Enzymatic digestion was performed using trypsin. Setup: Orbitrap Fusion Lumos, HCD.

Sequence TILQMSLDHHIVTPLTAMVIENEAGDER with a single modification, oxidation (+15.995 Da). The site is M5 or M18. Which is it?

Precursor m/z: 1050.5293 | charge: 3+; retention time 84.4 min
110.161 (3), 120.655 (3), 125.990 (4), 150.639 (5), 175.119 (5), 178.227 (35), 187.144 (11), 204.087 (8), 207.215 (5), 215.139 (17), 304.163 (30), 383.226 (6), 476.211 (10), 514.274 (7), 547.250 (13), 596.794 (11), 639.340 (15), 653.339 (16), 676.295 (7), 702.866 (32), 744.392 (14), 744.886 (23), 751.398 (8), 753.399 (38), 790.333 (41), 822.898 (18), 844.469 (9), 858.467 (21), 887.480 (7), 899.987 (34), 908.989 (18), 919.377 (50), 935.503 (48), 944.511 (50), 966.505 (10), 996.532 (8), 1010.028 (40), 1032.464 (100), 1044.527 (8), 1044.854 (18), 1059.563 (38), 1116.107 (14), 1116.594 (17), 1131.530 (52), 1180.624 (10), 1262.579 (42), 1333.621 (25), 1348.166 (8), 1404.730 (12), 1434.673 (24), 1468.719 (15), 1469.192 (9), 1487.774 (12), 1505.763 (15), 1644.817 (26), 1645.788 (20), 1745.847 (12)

The modification lies on M5, hence TILQM[+15.9949]SLDHHIVTPLTAMVIENEAGDER. A fit to b13^2 at 753.399, b17^2 at 944.511 and y11 at 1262.579 is obtained with M5 and not with M18.

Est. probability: 0.99
Assignments: 175.119 -> y1, 187.144 -> a2, 215.139 -> b2, 304.163 -> y2, 476.211 -> y4, 514.274 -> internal PLTAM, 547.250 -> y5, 596.794 -> b10^2, 653.339 -> b11^2, 676.295 -> y6, 702.866 -> b12^2, 744.392 -> b13-H2O^2, 744.886 -> b13-NH3^2, 753.399 -> b13^2, 790.333 -> y7, 822.898 -> y15^2, 858.467 -> b15^2, 899.987 -> b16-H2O^2, 908.989 -> b16^2, 919.377 -> y8, 935.503 -> b17-H2O^2, 944.511 -> b17^2, 1010.028 -> b18^2, 1032.464 -> y9, 1044.527 -> precursor-H2O^3, 1044.854 -> precursor-NH3^3, 1059.563 -> b19^2, 1116.107 -> b20^2, 1131.530 -> y10, 1180.624 -> b21^2, 1262.579 -> y11, 1333.621 -> y12, 1404.730 -> b12, 1434.673 -> y13, 1487.774 -> b13-H2O, 1505.763 -> b13, 1644.817 -> y15, 1745.847 -> y16